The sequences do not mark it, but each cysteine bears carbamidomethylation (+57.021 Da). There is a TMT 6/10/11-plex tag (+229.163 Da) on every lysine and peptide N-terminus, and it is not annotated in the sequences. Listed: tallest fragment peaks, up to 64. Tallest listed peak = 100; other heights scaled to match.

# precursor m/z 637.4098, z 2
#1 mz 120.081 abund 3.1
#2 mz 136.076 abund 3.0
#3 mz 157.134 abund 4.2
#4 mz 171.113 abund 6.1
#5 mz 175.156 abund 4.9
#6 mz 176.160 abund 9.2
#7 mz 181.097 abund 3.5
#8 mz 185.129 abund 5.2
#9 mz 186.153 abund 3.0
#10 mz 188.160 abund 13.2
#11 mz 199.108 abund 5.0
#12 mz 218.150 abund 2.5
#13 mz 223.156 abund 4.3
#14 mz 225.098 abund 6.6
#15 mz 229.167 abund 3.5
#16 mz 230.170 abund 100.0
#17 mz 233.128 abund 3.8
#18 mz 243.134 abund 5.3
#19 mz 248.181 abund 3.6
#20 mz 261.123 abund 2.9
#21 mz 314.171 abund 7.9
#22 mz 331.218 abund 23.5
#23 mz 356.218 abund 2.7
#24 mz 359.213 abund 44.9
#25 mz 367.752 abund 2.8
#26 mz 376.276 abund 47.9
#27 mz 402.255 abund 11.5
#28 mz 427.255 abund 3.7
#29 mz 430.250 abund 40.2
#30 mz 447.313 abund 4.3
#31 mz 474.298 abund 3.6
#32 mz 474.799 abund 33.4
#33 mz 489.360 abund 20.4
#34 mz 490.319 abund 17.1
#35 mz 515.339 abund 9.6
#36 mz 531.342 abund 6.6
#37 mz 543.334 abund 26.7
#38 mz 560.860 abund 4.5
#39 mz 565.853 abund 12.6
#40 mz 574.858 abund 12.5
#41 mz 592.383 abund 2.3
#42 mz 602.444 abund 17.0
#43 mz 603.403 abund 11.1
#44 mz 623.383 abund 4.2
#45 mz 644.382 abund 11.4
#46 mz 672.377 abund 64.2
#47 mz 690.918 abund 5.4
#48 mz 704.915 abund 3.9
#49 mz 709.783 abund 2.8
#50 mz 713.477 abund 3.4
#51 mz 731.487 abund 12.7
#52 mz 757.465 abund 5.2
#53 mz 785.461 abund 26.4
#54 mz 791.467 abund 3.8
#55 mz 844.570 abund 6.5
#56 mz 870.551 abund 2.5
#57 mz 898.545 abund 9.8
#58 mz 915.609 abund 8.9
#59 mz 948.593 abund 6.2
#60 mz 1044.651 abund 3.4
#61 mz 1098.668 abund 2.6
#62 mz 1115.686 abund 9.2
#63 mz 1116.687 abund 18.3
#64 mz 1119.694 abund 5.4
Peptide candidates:
1. EALELLK (confidence 70%)
2. EALELIK (confidence 25%)
Measured neutral mass: 1272.805 Da
Matched peaks (first sequence): 157.134: internal AL-28 | 185.129: internal AL | 230.170: cleaved tag | 243.134: internal LE | 314.171: internal ALE | 331.218: a1 | 356.218: internal LEL | 359.213: b1 | 376.276: y1 | 402.255: a2 | 427.255: internal ALEL | 430.250: b2 | 489.360: y2 | 515.339: a3 | 543.334: b3 | 602.444: y3 | 644.382: a4 | 672.377: b4 | 713.477: y4-18 | 731.487: y4 | 757.465: a5 | 785.461: b5 | 844.570: y5 | 870.551: a6 | 898.545: b6 | 915.609: y6

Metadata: Sample organism: Mus musculus. Sample details: material: liver. The protease used was trypsin. Spectra from Q Exactive HF.